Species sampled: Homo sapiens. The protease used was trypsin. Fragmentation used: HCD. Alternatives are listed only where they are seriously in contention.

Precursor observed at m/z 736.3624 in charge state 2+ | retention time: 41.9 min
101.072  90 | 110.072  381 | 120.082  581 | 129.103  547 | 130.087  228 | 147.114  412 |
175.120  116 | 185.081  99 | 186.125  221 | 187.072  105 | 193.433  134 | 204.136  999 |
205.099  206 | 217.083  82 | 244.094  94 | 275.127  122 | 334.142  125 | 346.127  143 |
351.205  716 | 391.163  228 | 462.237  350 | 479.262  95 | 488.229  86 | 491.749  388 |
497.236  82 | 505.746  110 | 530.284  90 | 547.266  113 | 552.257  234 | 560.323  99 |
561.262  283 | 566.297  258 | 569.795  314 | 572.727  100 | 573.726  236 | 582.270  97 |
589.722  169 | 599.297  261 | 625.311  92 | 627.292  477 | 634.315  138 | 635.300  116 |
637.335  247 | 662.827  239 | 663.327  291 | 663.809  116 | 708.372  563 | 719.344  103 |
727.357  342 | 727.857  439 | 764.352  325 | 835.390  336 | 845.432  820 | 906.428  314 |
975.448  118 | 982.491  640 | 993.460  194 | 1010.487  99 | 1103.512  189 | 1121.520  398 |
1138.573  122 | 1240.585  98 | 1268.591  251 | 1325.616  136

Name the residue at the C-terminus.
Lysine (K).

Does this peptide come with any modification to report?
Yes, report deamidation on Q3.

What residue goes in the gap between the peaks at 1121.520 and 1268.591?
The gap is 147.071, which matches phenylalanine (F), residue mass 147.068.

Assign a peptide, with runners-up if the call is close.
FGQ[Deamidated]GVHHAASQFGK
Estimated probability: 0.99

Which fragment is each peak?
y1 (147.114) | y2 (204.136) | y3 (351.205) | y4 (479.262) | y5 (566.297) | y6 (637.335) | y7 (708.372) | y8 (845.432) | y9 (982.491) | y9++ (491.749) | y11 (1138.573) | y11++ (569.795) | y12++ (634.315) | y13++ (662.827) | b2 (205.099) | b3 (334.142) | b4 (391.163) | b6 (627.292) | b7 (764.352) | b8 (835.390) | b9 (906.428) | b10 (993.460) | b10++ (497.236) | b11 (1121.520) | b11++ (561.262) | b12 (1268.591) | b13 (1325.616) | y1-H2O (129.103) | y1-NH3 (130.087) | y2-H2O (186.125) | y4-NH3 (462.237) | y12-H2O++ (625.311) | b10-H2O (975.448) | b10-H2O++ (488.229) | b11-H2O (1103.512) | b11-H2O++ (552.257) | a6 (599.297) | a12 (1240.585) | parent-H2O++ (727.357) | internal GQ[Deamidated] (187.072) | internal GQ[Deamidated]G (244.094) | internal HH (275.127) | imm. Q (101.072) | imm. H (110.072) | imm. F (120.082) | y13++ 13C (663.327) | parent-H2O++ 13C (727.857)

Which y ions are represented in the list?
y1, y2, y3, y4, y5, y6, y7, y8, y9, y11, y12 and y13.